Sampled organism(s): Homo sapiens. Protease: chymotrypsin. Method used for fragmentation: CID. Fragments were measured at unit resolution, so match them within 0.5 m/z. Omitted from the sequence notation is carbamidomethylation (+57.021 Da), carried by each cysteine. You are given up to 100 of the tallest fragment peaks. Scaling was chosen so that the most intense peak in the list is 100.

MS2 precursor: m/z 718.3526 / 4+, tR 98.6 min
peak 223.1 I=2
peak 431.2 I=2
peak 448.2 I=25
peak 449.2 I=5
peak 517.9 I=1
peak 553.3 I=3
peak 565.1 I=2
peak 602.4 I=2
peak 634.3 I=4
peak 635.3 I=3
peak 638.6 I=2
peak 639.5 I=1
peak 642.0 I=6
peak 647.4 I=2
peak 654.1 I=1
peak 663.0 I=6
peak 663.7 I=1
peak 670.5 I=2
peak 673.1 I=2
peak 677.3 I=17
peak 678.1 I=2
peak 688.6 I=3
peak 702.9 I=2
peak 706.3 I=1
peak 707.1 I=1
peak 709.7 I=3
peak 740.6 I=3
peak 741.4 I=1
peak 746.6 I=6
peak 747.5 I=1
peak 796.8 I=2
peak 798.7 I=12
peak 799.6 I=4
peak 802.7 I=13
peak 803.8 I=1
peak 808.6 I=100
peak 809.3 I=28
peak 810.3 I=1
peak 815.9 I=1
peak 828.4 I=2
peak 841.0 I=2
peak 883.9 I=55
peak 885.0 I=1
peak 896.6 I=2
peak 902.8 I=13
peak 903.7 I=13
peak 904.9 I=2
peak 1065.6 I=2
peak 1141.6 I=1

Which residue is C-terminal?
F, that is, phenylalanine.

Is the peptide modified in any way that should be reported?
Negative.

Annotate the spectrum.
223.1 y2, 448.2 y4, 634.3 y5, 808.6 y7, 642.0 b11++, 798.7 b14++, 903.7 b16++, 883.9 b23+++, 431.2 y4-NH3, 802.7 y21+++ or b21-H2O+++, 902.8 b24+++ or b8-NH3

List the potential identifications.
RHGDRSPIDTFPTDPIKESSWPQGF, probability 99%

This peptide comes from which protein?
Prostatic acid phosphatase (ACP3, P15309), residues 43 to 67.

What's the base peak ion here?
m/z 808.6 is labelled y7, which refers to the last 7 residues (SSWPQGF), charge 1+.

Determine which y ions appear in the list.
y2, y4, y5 and y7.